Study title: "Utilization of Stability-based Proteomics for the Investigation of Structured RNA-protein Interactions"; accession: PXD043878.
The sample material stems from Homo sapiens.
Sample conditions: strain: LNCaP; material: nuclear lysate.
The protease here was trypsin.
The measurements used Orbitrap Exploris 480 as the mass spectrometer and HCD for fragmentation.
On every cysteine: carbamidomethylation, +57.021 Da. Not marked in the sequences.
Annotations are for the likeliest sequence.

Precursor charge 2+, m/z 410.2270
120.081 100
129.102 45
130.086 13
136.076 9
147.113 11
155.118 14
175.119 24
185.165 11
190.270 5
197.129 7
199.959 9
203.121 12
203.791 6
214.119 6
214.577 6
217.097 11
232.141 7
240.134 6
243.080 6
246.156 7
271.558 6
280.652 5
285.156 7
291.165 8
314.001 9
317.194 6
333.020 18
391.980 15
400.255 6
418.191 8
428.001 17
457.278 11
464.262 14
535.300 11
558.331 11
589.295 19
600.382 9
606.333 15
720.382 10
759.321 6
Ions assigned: y1 (175.12) | y2 (246.16) | y3 (317.19) | y4 (464.26) | y5 (535.30) | y6 (606.33) | y7 (720.38) | b2 (214.12) | b3 (285.16) | immonium F (120.08)
Peptide: VNAAFAAR (confidence 99%)
Mods: none
Formula: C36H58N12O10
Calculated monoisotopic mass: 818.4399 Da
Explained intensity: 38%
Bond coverage: 7 of 7
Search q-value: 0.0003
Protein's organism: Homo sapiens
Residues whose order the peaks leave open: none